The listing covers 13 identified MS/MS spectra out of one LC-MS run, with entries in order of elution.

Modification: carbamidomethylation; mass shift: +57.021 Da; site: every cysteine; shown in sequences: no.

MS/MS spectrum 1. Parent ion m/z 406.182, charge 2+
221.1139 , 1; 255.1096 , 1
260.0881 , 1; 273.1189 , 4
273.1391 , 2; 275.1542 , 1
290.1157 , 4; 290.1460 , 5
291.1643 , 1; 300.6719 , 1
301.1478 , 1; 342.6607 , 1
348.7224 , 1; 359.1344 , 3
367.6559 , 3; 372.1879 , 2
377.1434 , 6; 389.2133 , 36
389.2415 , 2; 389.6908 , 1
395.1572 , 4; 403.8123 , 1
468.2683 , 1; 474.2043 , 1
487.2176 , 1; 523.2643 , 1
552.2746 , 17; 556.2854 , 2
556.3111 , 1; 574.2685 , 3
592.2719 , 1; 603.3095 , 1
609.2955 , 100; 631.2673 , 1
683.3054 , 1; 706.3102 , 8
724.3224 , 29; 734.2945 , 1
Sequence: SDGYVDR (almost certain)
Matched intensity: 80%
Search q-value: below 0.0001
Residues whose order the peaks leave open: D6-R7
Identified fragments: 260.0881 (b3) | 273.1189 (y2-NH3) | 290.1460 (y2) | 372.1879 (y3-NH3) | 389.2133 (y3) | 552.2746 (y4) | 592.2719 (y5-NH3) | 609.2955 (y5) | 706.3102 (y6-H2O) | 724.3224 (y6)

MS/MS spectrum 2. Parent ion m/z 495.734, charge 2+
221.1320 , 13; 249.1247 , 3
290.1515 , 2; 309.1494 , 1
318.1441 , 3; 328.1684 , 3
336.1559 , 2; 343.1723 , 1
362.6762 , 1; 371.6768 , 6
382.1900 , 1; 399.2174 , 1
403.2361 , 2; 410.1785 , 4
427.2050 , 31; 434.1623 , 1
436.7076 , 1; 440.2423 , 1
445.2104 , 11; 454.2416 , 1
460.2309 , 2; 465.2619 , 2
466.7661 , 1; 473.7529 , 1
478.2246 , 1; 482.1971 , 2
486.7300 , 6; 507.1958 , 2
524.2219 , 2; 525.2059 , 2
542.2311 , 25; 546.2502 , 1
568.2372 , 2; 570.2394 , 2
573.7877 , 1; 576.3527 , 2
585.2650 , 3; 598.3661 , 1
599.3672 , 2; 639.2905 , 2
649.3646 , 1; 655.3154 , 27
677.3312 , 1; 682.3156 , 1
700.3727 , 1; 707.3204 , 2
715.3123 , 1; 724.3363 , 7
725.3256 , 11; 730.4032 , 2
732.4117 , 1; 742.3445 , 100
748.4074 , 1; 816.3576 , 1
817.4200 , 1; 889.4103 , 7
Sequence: TFSIDHDR (almost certain)
Matched intensity: 82%
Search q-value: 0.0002
Residues whose order the peaks leave open: H6-D7
Identified fragments: 221.1320 (a2) | 249.1247 (b2) | 318.1441 (b3-H2O) | 336.1559 (b3) | 362.6762 (y6-H2O++) | 371.6768 (y6++) | 410.1785 (y3-NH3) | 427.2050 (y3) | 445.2104 (y7++) | 486.7300 (precursor-H2O++) | 524.2219 (y4-H2O) | 525.2059 (y4-NH3) | 542.2311 (y4) | 546.2502 (b5-H2O) | 655.3154 (y5) | 724.3363 (y6-H2O) | 725.3256 (y6-NH3) | 742.3445 (y6) | 816.3576 (b7) | 889.4103 (y7)

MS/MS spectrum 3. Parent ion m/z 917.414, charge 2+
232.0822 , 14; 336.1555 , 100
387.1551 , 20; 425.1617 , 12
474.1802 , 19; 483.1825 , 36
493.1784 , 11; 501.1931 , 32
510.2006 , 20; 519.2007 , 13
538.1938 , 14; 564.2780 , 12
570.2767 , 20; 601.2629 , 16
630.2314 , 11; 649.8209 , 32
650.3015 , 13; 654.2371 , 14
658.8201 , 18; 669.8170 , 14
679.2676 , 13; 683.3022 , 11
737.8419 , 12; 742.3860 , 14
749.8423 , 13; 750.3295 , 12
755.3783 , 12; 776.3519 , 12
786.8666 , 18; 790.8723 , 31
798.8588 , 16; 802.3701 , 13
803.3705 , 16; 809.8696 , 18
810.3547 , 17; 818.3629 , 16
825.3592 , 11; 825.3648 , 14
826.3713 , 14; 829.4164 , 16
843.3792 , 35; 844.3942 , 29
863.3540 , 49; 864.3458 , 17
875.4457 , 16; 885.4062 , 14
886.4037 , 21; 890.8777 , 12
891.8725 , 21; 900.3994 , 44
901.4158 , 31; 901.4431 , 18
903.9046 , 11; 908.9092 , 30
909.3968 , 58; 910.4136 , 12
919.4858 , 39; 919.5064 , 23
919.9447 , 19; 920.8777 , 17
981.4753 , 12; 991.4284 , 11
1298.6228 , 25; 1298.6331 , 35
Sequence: ETSSNPNIKPSDNNPGY (highly likely)
Matched intensity: 27%
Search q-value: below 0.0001
Residues whose order the peaks leave open: E1-T2, S3-N5, P6-I8, P10-S11, D12-N14, P15-Y17
Identified fragments: 336.1555 (y3) | 387.1551 (b4-H2O) | 501.1931 (b5-H2O) | 519.2007 (b5) | 679.2676 (y6) | 749.8423 (b14++) | 802.3701 (y15++) | 818.3629 (b16-NH3++) | 825.3648 (b8-H2O) | 826.3713 (b8-H2O isotope) | 843.3792 (b8) | 863.3540 (y8) | 908.9092 (precursor-NH3++)

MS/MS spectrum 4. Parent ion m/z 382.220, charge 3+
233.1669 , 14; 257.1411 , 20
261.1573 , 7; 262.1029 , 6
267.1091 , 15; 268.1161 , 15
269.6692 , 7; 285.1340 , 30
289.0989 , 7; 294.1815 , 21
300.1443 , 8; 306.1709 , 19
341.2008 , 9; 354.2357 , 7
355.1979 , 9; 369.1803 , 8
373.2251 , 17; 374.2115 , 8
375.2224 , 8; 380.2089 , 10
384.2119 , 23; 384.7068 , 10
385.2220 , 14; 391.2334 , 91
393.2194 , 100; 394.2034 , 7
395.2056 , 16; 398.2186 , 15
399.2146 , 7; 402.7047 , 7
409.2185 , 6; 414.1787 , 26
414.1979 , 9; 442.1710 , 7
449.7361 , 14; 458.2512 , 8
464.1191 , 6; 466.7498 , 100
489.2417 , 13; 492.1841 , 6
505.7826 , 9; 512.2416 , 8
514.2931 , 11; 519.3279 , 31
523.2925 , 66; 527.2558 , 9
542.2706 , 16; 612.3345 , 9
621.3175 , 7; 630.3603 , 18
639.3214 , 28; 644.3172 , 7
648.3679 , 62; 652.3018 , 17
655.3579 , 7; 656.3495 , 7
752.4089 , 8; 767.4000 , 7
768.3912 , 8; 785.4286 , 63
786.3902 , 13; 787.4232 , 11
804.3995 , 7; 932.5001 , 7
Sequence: VLFHEKPFK (almost certain)
Matched intensity: 68%
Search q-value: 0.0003
Residues whose order the peaks leave open: F8-K9
Identified fragments: 257.1411 (int(FH-CO)) | 261.1573 (int(LF)) | 267.1091 (int(HE)) | 285.1340 (int(FH)) | 294.1815 (y2) | 355.1979 (int(EKP)) | 373.2251 (y3-H2O) | 374.2115 (y3-NH3) | 384.2119 (y6-H2O++) | 384.7068 (y6-NH3++) | 391.2334 (y3) | 393.2194 (y6++) | 395.2056 (int(HEK)) | 398.2186 (int(LFH)) | 414.1787 (int(FHE)) | 466.7498 (y7++) | 514.2931 (y8-H2O++) | 519.3279 (y4) | 523.2925 (y8++) | 542.2706 (int(FHEK)) | 630.3603 (y5-H2O) | 648.3679 (y5) | 768.3912 (y6-NH3) | 785.4286 (y6) | 932.5001 (y7)

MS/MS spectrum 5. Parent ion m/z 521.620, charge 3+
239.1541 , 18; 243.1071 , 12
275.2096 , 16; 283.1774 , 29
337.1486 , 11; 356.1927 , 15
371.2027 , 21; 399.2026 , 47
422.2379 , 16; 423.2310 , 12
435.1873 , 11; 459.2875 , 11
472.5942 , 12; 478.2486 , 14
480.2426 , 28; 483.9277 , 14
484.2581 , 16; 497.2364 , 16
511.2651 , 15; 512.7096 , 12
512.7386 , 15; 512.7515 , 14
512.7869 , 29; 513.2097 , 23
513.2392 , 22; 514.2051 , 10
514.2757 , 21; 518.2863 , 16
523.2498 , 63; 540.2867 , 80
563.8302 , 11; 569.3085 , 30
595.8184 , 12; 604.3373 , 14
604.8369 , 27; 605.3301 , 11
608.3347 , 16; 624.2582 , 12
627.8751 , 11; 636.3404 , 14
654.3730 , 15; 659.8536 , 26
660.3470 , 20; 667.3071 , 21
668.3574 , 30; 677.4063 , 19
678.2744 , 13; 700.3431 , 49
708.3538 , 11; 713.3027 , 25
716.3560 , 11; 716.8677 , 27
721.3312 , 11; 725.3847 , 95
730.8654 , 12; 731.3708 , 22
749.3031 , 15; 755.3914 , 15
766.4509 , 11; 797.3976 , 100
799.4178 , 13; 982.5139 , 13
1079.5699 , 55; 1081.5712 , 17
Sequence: INQKPGKPMFFGAK (almost certain)
Matched intensity: 51%
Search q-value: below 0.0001
Residues whose order the peaks leave open: G6-K7, F11-K14
Identified fragments: 243.1071 (int(NQ)) | 283.1774 (int(KPG)) | 356.1927 (b3) | 371.2027 (int(NQK)) | 399.2026 (y7++) | 422.2379 (y4) | 483.9277 (y13+++) | 484.2581 (y13+++ isotope) | 511.2651 (int(PGKPM)) | 540.2867 (y10++) | 569.3085 (y5) | 595.8184 (y11-NH3++) | 604.3373 (y11++) | 636.3404 (b11-NH3++) | 659.8536 (y12-NH3++) | 668.3574 (y12++) | 700.3431 (y6) | 716.8677 (y13-NH3++) | 725.3847 (y13++) | 766.4509 (b7) | 797.3976 (y7) | 982.5139 (y9) | 1079.5699 (y10)

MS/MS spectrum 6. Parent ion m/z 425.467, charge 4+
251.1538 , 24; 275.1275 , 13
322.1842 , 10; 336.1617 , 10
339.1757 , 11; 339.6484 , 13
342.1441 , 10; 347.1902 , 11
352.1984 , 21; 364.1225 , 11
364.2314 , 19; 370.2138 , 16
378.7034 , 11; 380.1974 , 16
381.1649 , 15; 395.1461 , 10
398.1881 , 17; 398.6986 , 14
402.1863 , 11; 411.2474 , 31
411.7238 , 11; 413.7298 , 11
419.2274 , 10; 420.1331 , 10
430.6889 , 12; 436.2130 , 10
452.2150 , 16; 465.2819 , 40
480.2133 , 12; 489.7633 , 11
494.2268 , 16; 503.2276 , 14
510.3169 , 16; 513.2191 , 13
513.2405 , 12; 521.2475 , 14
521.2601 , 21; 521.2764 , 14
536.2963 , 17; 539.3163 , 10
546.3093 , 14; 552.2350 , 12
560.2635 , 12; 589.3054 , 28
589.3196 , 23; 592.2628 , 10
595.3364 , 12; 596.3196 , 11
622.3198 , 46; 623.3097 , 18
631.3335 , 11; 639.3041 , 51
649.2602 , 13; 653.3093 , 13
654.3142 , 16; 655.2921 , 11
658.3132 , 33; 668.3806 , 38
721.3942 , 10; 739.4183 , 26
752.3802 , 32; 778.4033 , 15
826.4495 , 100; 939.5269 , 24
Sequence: IHITPNEVHHWGMK (highly likely)
Matched intensity: 15%
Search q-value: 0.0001
Residues whose order the peaks leave open: I1-H2, P5-V8, W11-K14
Identified fragments: 251.1538 (b2) | 364.2314 (b3) | 398.1881 (y6++) | 465.2819 (b4) | 521.2601 (y4) | 521.2764 (b9++) | 560.2635 (y9-H2O++) | 658.3132 (y5)

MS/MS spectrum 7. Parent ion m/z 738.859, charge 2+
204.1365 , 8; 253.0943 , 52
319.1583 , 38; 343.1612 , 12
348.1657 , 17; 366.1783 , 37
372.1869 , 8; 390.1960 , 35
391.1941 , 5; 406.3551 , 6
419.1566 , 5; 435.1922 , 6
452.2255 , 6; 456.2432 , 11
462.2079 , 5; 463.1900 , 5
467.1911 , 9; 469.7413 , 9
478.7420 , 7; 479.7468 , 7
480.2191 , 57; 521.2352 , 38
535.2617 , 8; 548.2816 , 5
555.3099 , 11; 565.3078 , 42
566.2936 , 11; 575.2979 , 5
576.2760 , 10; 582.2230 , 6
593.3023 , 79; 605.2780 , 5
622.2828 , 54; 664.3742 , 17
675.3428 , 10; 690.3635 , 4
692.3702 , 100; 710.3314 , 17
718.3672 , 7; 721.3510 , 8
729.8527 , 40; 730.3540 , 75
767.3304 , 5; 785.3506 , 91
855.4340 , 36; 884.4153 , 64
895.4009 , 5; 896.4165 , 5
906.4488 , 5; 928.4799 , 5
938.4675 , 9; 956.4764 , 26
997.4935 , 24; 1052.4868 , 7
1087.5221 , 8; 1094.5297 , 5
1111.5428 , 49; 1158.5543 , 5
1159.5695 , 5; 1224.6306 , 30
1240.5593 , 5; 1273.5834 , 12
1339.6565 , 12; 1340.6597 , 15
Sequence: HDLNLVYTMADGK (almost certain)
Matched intensity: 90%
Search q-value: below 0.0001
Residues whose order the peaks leave open: G12-K13
Identified fragments: 204.1365 (y2) | 253.0943 (b2) | 319.1583 (y3) | 343.1612 (int(DLN)) | 348.1657 (b3-H2O) | 366.1783 (b3) | 372.1869 (y4-H2O) | 390.1960 (y4) | 419.1566 (int(TMAD)) | 452.2255 (a4) | 456.2432 (int(DLNL)) | 462.2079 (b4-H2O) | 463.1900 (b4-NH3) | 467.1911 (int(YTMA)) | 469.7413 (b8-H2O++) | 478.7420 (b8++) | 480.2191 (b4) | 521.2352 (y5) | 535.2617 (b9-H2O++) | 565.3078 (a5) | 575.2979 (b5-H2O) | 576.2760 (b5-NH3) | 593.3023 (b5) | 622.2828 (y6) | 664.3742 (a6) | 675.3428 (b6-NH3) | 692.3702 (b6) | 729.8527 (precursor-H2O++) | 730.3540 (precursor-NH3++) | 767.3304 (y7-H2O) | 785.3506 (y7) | 855.4340 (b7) | 884.4153 (y8) | 928.4799 (a8) | 938.4675 (b8-H2O) | 956.4764 (b8) | 997.4935 (y9) | 1087.5221 (b9) | 1094.5297 (y10-NH3) | 1111.5428 (y10) | 1158.5543 (b10) | 1224.6306 (y11) | 1273.5834 (b11) | 1339.6565 (y12) | 1340.6597 (y12 isotope)

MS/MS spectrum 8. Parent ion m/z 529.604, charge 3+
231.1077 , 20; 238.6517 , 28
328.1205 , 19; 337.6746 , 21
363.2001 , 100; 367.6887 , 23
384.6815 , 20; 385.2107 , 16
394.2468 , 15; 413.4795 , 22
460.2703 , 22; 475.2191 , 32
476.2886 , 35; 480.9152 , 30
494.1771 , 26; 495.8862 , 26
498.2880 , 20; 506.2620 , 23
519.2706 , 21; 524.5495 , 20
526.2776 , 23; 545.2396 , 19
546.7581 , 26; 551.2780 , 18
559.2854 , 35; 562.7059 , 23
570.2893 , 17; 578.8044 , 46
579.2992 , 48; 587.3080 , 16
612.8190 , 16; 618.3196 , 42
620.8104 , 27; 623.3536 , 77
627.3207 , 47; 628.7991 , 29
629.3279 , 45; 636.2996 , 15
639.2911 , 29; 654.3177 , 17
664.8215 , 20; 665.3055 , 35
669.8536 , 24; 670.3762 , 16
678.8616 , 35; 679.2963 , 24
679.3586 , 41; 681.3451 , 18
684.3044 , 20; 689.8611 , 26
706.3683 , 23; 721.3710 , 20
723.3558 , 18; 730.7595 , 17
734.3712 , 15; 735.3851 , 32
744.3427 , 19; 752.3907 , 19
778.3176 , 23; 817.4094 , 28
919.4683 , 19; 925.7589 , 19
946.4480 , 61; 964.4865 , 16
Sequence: ETVTKFEEFLTSR (almost certain)
Matched intensity: 35%
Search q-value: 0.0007
Residues whose order the peaks leave open: E1-T2, K5-F6, T11-R13
Identified fragments: 363.2001 (y3) | 476.2886 (y4) | 506.2620 (int(TKFE)) | 570.2893 (y9-NH3++) | 578.8044 (y9++) | 612.8190 (b10++) | 620.8104 (y10-NH3++) | 623.3536 (y5) | 629.3279 (y10++) | 669.8536 (y11-H2O++) | 678.8616 (y11++) | 679.3586 (y11++ isotope) | 706.3683 (b6) | 752.3907 (y6) | 817.4094 (b7-H2O) | 946.4480 (b8-H2O)

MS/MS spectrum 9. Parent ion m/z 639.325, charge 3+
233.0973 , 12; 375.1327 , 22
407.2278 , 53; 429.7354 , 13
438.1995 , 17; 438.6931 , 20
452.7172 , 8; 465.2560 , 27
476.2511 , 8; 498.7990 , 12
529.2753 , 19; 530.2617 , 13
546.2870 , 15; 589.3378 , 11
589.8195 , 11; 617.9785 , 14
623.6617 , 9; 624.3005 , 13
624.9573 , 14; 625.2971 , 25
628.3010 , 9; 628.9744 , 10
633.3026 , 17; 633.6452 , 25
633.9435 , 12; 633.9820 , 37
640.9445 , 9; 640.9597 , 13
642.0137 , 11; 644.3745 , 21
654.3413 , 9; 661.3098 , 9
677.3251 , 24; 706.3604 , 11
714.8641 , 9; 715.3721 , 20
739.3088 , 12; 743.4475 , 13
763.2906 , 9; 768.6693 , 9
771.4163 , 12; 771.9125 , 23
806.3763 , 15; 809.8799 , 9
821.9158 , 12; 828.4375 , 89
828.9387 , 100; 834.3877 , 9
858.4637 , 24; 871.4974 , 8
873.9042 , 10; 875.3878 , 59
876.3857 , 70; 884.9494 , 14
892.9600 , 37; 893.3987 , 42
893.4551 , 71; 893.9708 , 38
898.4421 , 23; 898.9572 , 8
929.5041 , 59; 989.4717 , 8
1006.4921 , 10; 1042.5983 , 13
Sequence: MENINHPLFNWIPYK (highly likely)
Matched intensity: 34%
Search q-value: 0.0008
Residues whose order the peaks leave open: I4-I12, P13-K15
Identified fragments: 233.0973 (a2) | 375.1327 (b3) | 407.2278 (y3) | 633.6452 (precursor-NH3+++) | 633.9820 (precursor-NH3+++ isotope) | 706.3604 (y11-NH3++) | 771.4163 (y12++) | 828.4375 (y13++) | 828.9387 (y13++ isotope) | 892.9600 (y14++) | 893.4551 (y14++ isotope)

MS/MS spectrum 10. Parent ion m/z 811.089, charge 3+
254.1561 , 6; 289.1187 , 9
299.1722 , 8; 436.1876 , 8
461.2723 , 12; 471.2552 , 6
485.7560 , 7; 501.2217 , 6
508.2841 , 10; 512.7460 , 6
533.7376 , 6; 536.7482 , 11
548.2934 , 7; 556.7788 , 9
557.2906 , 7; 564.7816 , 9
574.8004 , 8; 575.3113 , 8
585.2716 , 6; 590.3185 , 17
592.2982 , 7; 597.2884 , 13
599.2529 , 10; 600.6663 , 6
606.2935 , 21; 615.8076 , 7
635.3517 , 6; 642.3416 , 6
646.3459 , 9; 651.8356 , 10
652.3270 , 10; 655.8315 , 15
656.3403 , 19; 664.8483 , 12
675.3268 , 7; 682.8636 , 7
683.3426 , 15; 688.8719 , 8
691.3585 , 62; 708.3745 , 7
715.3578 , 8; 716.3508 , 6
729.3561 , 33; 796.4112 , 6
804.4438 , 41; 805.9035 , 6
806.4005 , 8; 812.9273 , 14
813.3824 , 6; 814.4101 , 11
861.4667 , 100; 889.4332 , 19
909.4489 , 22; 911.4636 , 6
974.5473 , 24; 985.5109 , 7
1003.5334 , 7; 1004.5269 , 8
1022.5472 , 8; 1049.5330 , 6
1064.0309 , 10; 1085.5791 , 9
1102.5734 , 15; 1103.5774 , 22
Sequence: NLAEDGEKLASTVELGLTESLGGK (highly likely)
Matched intensity: 52%
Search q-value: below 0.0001
Residues whose order the peaks leave open: N1-L2, E4-S11, T12-V13, S20-K24
Identified fragments: 299.1722 (b3) | 461.2723 (y5) | 512.7460 (b10-NH3++) | 564.7816 (b11++) | 590.3185 (y6) | 606.2935 (b12-H2O++) | 655.8315 (b13-H2O++) | 664.8483 (b13++) | 691.3585 (y7) | 729.3561 (b14++) | 804.4438 (y8) | 805.9035 (b16-NH3++) | 806.4005 (b16-NH3++ isotope) | 814.4101 (b16++) | 861.4667 (y9) | 974.5473 (y10) | 1085.5791 (y11-H2O) | 1102.5734 (y22++) | 1103.5774 (y11)

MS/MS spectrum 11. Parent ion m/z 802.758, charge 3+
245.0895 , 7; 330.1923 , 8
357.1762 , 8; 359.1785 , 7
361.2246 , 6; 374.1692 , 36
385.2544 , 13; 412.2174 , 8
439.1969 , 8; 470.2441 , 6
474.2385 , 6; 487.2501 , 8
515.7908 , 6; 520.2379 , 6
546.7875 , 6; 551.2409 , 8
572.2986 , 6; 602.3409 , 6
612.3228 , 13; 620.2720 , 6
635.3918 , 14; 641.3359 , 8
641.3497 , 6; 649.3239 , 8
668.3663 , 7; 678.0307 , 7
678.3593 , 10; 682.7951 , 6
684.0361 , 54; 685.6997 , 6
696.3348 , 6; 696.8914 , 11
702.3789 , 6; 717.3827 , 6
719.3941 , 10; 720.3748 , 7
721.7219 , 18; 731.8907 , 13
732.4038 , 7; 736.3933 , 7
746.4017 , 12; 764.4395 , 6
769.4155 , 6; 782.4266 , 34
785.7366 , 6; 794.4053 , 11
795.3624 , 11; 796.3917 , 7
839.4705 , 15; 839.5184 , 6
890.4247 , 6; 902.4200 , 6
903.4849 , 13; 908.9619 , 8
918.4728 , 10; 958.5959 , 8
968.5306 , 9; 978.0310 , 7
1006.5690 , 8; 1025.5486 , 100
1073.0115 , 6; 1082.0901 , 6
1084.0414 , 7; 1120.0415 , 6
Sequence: ENLPFEITAGISQELEHIPLR (highly likely)
Matched intensity: 42%
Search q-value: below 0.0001
Residues whose order the peaks leave open: E1-N2, P4-F5, E6-I7, T8-Q13, E14-L15, H17-I18, P19-R21
Identified fragments: 357.1762 (b3) | 374.1692 (int(PFE)) | 385.2544 (y3) | 487.2501 (int(LPFE)) | 635.3918 (y5) | 684.0361 (y18+++) | 764.4395 (y6) | 782.4266 (y14++) | 903.4849 (y16++) | 1006.5690 (y8) | 1025.5486 (y18++) | 1082.0901 (y19++)

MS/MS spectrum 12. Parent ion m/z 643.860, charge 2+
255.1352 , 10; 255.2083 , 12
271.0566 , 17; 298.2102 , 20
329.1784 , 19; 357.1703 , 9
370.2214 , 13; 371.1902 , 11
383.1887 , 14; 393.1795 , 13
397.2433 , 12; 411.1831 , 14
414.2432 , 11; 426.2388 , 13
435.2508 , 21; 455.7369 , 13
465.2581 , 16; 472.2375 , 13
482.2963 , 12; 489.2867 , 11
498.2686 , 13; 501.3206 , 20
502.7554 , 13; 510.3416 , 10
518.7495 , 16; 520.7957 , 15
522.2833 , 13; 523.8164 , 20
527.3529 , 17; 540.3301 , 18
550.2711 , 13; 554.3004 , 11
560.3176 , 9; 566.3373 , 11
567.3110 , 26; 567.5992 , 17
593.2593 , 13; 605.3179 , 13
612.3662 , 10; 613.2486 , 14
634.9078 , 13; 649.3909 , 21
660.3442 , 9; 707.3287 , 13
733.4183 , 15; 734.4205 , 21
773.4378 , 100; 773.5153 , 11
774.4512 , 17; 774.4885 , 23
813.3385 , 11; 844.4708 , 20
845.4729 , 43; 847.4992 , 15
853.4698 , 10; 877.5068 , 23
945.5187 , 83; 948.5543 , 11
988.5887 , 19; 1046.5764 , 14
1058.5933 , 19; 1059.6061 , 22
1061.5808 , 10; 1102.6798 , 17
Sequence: DIITAIDAIVDK (highly likely)
Matched intensity: 25%
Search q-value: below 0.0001
Residues whose order the peaks leave open: D1-I2, D7-K12
Identified fragments: 371.1902 (int(AIDA)) | 520.7957 (y10-H2O++) | 660.3442 (y6) | 773.4378 (y7) | 844.4708 (y8) | 945.5187 (y9) | 1058.5933 (y10) | 1059.6061 (y10 isotope)

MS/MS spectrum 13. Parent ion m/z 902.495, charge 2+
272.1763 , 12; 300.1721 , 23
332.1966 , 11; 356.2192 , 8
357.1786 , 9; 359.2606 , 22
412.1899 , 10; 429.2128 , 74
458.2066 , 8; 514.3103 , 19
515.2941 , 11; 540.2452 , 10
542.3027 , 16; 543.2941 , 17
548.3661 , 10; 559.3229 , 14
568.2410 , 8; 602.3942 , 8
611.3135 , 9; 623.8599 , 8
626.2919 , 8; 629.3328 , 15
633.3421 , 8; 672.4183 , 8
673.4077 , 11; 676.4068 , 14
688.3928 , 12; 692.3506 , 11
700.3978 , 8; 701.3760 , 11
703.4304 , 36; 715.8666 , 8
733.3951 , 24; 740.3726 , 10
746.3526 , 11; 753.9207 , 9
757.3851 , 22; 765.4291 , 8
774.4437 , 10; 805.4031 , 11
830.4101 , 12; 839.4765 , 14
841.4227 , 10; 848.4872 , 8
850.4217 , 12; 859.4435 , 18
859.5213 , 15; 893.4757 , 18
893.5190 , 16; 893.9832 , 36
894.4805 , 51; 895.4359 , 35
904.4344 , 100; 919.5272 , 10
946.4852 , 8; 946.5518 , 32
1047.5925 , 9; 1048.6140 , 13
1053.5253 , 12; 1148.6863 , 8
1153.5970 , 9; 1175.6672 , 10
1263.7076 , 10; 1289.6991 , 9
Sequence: WLELSQTSGVTGSVLVK (almost certain)
Matched intensity: 44%
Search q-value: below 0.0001
Residues whose order the peaks leave open: W1-L2, G9-V10, G12-V14, L15-K17
Identified fragments: 272.1763 (a2) | 300.1721 (b2) | 356.2192 (int(LEL)) | 359.2606 (y3) | 429.2128 (b3) | 515.2941 (y11-H2O++) | 542.3027 (b4) | 602.3942 (y6) | 611.3135 (b5-H2O) | 629.3328 (b5) | 688.3928 (y14++) | 703.4304 (y7) | 740.3726 (b6-NH3) | 757.3851 (b6) | 841.4227 (b7-NH3) | 859.5213 (y9) | 893.4757 (precursor-H2O++) | 893.9832 (precursor-NH3++) | 894.4805 (precursor-NH3++ isotope) | 946.5518 (y10) | 1047.5925 (y11) | 1175.6672 (y12)

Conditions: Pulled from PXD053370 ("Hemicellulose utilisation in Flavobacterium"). Species sampled: Flavobacterium sp. F52. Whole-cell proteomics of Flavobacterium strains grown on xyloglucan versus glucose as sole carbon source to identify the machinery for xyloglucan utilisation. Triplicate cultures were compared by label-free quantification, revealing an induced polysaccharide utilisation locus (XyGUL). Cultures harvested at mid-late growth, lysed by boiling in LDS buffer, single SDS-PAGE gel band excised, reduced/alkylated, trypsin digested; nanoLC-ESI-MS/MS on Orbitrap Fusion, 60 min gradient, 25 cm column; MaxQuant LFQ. The sample: strain: DSM2064 (UW101); material: whole cells; medium: minimal A medium with xyloglucan. Protease used: trypsin. Recorded on Orbitrap Fusion.